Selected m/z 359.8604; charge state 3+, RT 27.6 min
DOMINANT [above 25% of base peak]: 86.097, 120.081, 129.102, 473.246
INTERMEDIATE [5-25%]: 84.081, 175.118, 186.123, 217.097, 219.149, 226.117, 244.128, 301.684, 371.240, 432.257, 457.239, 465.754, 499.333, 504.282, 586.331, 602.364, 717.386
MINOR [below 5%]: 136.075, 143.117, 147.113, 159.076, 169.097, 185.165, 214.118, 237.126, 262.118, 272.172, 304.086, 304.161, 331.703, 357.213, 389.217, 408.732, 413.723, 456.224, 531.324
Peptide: FNVDAVKER
Estimated confidence: 0.99
Modifications: none | Theoretical neutral mass: 1076.5615 Da | Matched intensity: 50% | Bond coverage: 8 of 8 | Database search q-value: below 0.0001 | Order not shown by the fragments: none
Identified fragments: y1 +R (175.118); y2 +E (304.161); y3 +K (432.257); y4 +V (531.324); y5 +A (602.364); y5++ (301.684); y6 +D (717.386); y7++ +V (408.732); y8++ +N (465.754); b2 +FN (262.118); y8-NH3++ (457.239); internal NV-CO (186.123); internal NV (214.118); internal VKE (357.213); imm. K-NH3 (84.081); imm. F (120.081)

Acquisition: Species: Maribacter sp. MAR_2009_72. Conditions of this sample: strain: MAR_2009_72 (DSM 29384); material: cells; medium: HaHa_100V with 0.3 g/L casamino acids; treatment: galactose; dose: 2 g/L; time: harvest at OD600 0.25. Digestion protease: trypsin. The spectra come from Q Exactive HF, and fragmentation was by HCD.